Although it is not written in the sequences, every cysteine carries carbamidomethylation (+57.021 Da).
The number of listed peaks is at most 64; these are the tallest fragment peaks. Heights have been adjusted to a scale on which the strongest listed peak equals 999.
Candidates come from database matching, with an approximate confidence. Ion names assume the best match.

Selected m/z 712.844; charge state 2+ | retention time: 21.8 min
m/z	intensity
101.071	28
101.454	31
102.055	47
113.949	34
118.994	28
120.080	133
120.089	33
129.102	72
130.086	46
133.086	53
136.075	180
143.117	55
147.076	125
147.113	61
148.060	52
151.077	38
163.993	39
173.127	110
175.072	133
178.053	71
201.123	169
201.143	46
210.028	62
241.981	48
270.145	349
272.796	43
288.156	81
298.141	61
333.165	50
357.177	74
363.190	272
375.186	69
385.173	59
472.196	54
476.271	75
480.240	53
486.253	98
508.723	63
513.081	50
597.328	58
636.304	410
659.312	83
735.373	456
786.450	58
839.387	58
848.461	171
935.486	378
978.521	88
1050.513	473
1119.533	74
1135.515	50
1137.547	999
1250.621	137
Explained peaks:
m/z 147.113: y1+ +K
m/z 363.190: y3+ +SE
m/z 476.271: y4+ +I
m/z 636.304: y5+ +C
m/z 735.373: y6+ +V
m/z 848.461: y7+ +L
m/z 935.486: y8+ +S
m/z 1050.513: y9+ +D
m/z 1137.547: y10+ +S
m/z 1250.621: y11+ +L
m/z 175.072: b2+ +SS
m/z 288.156: b3+ +L
m/z 375.186: b4+ +S
m/z 129.102: y1-H2O+
m/z 130.086: y1-NH3+
m/z 1119.533: y10-H2O+
m/z 270.145: b3-H2O+
m/z 357.177: b4-H2O+
m/z 147.076: a2+
m/z 173.127: int SL-CO
m/z 201.123: int SL
m/z 102.055: imm E
Candidate sequences:
#1 SSLSDSLVCISEK (0.90)
Explained intensity: 72%
Bond coverage: 10 of 12
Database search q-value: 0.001
Source protein: Very large A-kinase anchor protein (CRYBG3, Q68DQ2)
Protein positions: 1494-1506
Taxon: Homo sapiens
Residues whose order the peaks leave open: S11-E12

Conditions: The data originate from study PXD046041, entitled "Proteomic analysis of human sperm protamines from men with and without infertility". The biological source of the sample is Homo sapiens. The study assesses protamine isoforms and post-translational modifications in human sperm to find how they differ in infertile men with reduced sperm motility or low sperm count. Sperm from fertile normozoospermic men, infertile asthenozoospermic men and infertile oligoasthenoteratozoospermic men were analysed by top-down and bottom-up LC-MS. These bottom-up runs digest gel-isolated protamine bands with trypsin, chymotrypsin or elastase. Cleaved with trypsin. The data come from Orbitrap Fusion Lumos.